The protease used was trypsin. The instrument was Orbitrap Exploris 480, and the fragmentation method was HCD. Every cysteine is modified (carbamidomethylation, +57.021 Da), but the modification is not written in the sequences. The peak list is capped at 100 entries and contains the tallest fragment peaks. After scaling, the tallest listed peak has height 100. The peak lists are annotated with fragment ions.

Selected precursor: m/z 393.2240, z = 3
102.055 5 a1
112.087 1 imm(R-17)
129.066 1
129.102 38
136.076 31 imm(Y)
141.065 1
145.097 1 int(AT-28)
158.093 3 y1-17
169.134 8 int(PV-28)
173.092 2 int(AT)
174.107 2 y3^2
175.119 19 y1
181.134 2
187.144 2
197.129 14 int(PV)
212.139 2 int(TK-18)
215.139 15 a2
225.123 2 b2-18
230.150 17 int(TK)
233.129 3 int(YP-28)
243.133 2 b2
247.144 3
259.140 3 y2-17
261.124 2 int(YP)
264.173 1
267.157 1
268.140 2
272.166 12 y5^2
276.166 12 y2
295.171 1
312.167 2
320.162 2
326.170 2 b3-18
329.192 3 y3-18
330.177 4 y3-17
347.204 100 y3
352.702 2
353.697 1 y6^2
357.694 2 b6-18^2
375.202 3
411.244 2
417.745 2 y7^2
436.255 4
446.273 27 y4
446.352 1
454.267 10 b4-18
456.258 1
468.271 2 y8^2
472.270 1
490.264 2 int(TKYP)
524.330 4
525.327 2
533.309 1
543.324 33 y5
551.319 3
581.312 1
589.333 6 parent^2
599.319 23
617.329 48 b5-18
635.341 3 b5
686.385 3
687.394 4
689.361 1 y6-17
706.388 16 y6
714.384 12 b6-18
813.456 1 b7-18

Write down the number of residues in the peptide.
10 amino acid residues.

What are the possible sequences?
ELTKYPVATR (secure)

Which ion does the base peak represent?
The peak at m/z 347.204 belongs to y3, i.e. the last 3 residues (ATR), charge 1+.

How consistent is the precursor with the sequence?
The m/z should be 393.2240 in theory, so the error is -0.1 ppm.

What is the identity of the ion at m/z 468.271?
That peak, m/z 468.271, is y8^2: the last 8 residues (TKYPVATR), charge 2+.

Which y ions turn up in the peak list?
y1, y2, y3, y4, y5, y6, y7 and y8.